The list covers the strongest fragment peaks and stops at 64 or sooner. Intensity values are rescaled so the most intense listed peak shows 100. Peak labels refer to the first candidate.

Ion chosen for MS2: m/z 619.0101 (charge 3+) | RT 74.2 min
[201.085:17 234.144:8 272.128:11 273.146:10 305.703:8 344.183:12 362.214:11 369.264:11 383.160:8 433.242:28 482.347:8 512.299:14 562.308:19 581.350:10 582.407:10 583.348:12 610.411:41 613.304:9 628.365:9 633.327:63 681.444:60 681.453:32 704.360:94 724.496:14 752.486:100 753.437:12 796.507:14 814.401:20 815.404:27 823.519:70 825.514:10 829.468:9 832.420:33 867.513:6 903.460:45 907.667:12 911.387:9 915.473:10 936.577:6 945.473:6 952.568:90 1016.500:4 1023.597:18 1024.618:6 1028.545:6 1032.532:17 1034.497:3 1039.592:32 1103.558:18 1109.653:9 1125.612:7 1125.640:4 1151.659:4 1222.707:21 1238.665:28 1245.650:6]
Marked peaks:
m/z 234.144: y2
m/z 272.128: int. AAE
m/z 305.703: b5^2+
m/z 369.264: b3
m/z 433.242: y5
m/z 482.347: b4
m/z 512.299: b10^2+
m/z 610.411: b5
m/z 633.327: y7
m/z 681.444: b6
m/z 704.360: y8
m/z 752.486: b7
m/z 814.401: y9-18
m/z 815.404: y9-17
m/z 823.519: b8
m/z 832.420: y9
m/z 903.460: y10
m/z 952.568: b9
m/z 1023.597: b10
m/z 1103.558: y12
m/z 1151.659: b11
m/z 1222.707: b12
Peptide call: RLVLQAAAEAQAAEAAGSK - almost certain
Mods: none | Monoisotopic mass: 1853.9959 Da | Backbone bonds with an ion: 12 of 18 | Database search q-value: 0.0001

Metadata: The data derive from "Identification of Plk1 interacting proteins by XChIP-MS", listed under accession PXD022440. Material from Xenopus laevis was analysed. Digested with trypsin. The measurements were made on TripleTOF 4600.